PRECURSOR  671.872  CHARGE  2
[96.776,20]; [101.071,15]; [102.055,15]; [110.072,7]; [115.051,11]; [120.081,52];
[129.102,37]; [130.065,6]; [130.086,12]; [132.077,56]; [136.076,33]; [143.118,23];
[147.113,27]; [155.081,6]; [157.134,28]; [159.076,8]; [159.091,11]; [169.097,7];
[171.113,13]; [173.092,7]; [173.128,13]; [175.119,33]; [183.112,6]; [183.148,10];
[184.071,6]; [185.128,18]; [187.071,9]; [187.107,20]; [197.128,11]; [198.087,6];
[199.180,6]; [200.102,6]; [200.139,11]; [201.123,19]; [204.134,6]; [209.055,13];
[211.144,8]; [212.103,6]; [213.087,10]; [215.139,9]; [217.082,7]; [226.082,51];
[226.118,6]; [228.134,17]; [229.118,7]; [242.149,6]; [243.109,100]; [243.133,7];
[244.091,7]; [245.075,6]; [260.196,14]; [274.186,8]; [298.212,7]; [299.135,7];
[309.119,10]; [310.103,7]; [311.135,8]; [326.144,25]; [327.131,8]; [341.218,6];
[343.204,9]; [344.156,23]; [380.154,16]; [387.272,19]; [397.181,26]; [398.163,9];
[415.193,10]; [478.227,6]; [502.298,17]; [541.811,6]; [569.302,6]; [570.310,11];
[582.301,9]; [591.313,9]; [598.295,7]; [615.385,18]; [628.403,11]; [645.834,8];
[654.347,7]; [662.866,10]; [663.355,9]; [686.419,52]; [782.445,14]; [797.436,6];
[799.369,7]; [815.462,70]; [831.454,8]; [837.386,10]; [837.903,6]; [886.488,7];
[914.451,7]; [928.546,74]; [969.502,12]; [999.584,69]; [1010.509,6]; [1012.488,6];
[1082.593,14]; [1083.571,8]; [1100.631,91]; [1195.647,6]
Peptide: NQTALEALDIVR
Certainty: 99%
PTMs: none
Formula: C57H99N17O20
Calculated mass: 1341.7252 Da
Bond coverage: 10 of 11
Termini: one end was not made by the enzyme
Order taken from the database: N1-Q2
Annotation:
101.071	Q immonium
102.055	E immonium
155.081	internal TA-18
157.134	internal AL-28
173.092	internal TA
175.119	y1
185.128	internal AL
201.123	internal LD-28
215.139	internal LE-28
226.082	b2-17
229.118	internal LD
243.109	b2
243.133	internal LE
274.186	y2
326.144	b3-18
327.131	b3-17
344.156	b3
387.272	y3
397.181	b4-18
398.163	b4-17
415.193	b4
502.298	y4
541.811	y10-18^2+
615.385	y5
662.866	prec-18^2+
663.355	prec-17^2+
686.419	y6
815.462	y7
928.546	y8
999.584	y9
1100.631	y10

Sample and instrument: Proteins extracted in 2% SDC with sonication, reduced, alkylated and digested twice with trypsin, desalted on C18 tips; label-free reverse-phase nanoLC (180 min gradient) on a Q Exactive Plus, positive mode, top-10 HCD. Sample conditions: organism: Synechococcus; treatment: cyanophage infection. The digest was prepared with trypsin. Frag. method: HCD.